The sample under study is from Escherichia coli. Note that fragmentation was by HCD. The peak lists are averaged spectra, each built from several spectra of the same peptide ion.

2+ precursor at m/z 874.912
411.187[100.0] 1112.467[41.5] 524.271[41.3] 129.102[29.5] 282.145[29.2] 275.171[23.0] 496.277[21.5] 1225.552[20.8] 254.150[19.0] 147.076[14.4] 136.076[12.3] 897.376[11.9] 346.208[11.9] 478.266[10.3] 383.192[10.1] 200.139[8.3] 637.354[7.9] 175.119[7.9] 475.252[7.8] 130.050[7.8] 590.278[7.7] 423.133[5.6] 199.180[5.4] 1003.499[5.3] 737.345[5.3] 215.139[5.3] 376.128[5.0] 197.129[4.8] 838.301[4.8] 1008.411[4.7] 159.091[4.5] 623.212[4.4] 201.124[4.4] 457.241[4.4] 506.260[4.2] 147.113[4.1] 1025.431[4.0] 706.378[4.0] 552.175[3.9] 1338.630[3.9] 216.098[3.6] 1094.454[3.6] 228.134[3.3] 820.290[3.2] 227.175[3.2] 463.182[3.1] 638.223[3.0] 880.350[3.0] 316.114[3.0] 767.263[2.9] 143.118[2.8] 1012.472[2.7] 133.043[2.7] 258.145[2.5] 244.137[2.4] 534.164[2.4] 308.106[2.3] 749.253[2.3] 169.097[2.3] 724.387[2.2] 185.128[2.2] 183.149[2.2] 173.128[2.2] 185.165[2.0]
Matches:
- Q[Gln->pyro-Glu]GLEIISQC[Carbamidomethyl]FDEAKQ: firm, 99%
Mods: cyclisation to pyroglutamate on Q1 and carbamidomethylation on C9; Calculated mass: 1747.8087 Da; Explained intensity: 79%; Cleavages seen: 12 of 14; Organism: Escherichia coli; Order not shown by the fragments: Q1-L3
Explained peaks:
411.187[100.0] [b4] 1112.467[41.5] [y9] 524.271[41.3] [b5] 129.102[29.5] [?] 282.145[29.2] [b3] 275.171[23.0] [y2] 496.277[21.5] [a5] 1225.552[20.8] [y10] 254.150[19.0] [a3] 147.076[14.4] [y1] 136.076[12.3] [?] 897.376[11.9] [y7] 346.208[11.9] [y3] 478.266[10.3] [?] 383.192[10.1] [a4] 200.139[8.3] [internal AK] 637.354[7.9] [b6] 175.119[7.9] [?] 475.252[7.8] [y4] 130.050[7.8] [y1-NH3] 590.278[7.7] [y5] 423.133[5.6] [internal C[Carbamidomethyl]FD] 199.180[5.4] [internal II-CO] 1003.499[5.3] [?] 737.345[5.3] [y6] 215.139[5.3] [?] 376.128[5.0] [internal SQC[Carbamidomethyl]] 197.129[4.8] [?] 838.301[4.8] [?] 1008.411[4.7] [y8-NH3] 159.091[4.5] [?] 623.212[4.4] [?] 201.124[4.4] [internal IS] 457.241[4.4] [y4-H2O] 506.260[4.2] [b5-H2O] 147.113[4.1] [?] 1025.431[4.0] [y8] 706.378[4.0] [b7-H2O] 552.175[3.9] [internal C[Carbamidomethyl]FDE] 1338.630[3.9] [y11] 216.098[3.6] [internal SQ] 1094.454[3.6] [y9-H2O] 228.134[3.3] [?] 820.290[3.2] [?] 227.175[3.2] [internal II] 463.182[3.1] [internal FDEA] 638.223[3.0] [?] 880.350[3.0] [y7-NH3] 316.114[3.0] [internal DEA] 767.263[2.9] [?] 143.118[2.8] [?] 1012.472[2.7] [b9] 133.043[2.7] [Imm-C(cam)] 258.145[2.5] [y2-NH3] 244.137[2.4] [?] 534.164[2.4] [?] 308.106[2.3] [internal C[Carbamidomethyl]F] 749.253[2.3] [?] 169.097[2.3] [?] 724.387[2.2] [b7] 185.128[2.2] [?] 183.149[2.2] [?] 173.128[2.2] [internal IS-CO] 185.165[2.0] [?]